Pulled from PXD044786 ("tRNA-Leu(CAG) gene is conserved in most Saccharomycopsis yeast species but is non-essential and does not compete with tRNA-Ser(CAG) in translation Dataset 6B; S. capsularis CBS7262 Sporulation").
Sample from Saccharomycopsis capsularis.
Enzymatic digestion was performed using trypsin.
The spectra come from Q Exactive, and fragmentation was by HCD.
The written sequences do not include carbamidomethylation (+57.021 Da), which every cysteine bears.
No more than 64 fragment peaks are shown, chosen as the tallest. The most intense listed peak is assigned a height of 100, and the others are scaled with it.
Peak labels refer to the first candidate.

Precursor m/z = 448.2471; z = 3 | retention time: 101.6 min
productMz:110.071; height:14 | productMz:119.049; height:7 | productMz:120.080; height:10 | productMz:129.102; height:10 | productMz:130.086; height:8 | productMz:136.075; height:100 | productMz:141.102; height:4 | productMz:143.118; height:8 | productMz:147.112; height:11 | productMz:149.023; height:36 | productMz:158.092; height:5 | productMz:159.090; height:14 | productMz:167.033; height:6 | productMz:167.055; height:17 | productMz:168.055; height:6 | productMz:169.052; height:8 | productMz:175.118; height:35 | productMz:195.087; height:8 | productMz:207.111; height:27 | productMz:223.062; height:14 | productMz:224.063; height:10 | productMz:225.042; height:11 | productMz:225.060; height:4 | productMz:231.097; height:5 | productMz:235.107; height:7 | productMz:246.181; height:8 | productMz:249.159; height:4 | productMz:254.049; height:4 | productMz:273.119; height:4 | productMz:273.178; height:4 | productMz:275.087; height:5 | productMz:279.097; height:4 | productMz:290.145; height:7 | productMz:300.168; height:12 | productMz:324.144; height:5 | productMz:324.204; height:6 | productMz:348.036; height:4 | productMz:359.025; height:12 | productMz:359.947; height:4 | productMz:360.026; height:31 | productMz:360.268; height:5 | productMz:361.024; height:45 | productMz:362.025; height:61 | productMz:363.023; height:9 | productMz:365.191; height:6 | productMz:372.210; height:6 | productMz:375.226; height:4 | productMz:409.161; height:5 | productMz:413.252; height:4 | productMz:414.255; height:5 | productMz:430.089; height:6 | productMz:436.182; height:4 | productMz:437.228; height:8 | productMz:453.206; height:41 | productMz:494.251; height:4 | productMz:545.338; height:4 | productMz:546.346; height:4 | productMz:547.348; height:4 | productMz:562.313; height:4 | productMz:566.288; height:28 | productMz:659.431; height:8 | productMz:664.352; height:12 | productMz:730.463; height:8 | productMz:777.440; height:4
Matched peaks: {"110.071": "immonium H", "136.075": "immonium Y", "158.092": "y1-NH3", "159.090": "immonium W", "175.118": "y1", "273.119": "y2-NH3", "290.145": "y2", "300.168": "b2", "365.191": "int(HGIG)", "436.182": "y3-NH3", "437.228": "b3", "453.206": "y3", "494.251": "b4", "566.288": "y4", "664.352": "b6", "777.440": "b7"}
Assignment: LWHGIGILYDR [99%]
Mods: none; Elemental formula: C64H95N17O15; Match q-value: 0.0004; Precursor neutral mass: 1341.719 Da; Residues the ladder does not order: L1-W2, I5-G6